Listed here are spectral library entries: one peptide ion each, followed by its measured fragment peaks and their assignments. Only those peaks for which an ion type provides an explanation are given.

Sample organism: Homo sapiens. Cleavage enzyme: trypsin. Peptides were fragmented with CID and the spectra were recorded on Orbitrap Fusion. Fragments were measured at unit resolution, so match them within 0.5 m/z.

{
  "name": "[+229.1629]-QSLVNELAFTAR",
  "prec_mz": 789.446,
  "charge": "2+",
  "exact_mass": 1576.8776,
  "MZ": [558.33,657.49,678.35,753.32,754.42,771.61,780.56,900.45,921.35,1084.56,1220.36],
  "y": [16,26,23,16,36,59,100,34,34,28,35],
  "annotation": ["b3","b4","y6","b5-H2O","b5-NH3","b5","precursor-H2O++","b6","y8","b8","y11"]
}
Probability correct: 0.99

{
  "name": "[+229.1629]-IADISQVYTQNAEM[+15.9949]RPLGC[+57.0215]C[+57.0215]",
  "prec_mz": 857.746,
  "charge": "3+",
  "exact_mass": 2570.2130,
  "MZ": [606.23,642.27,727.11,732.10,762.38,767.53,808.32,822.97,839.26,905.36,909.09,956.30,983.15,1088.61,1091.16,1109.13,1117.46,1119.38,1197.10,1223.19],
  "y": [27,6,10,12,17,38,13,14,9,7,11,17,45,100,8,11,15,11,19,6],
  "annotation": ["y5","b4","y12++","b11++","y6","b12++","y13++","b13-H2O++","b6-H2O","b14++","y7","b7","b15++","b17++","y9-H2O","y9","b18++","b8","b19++","y10"]
}
Probability correct: 0.99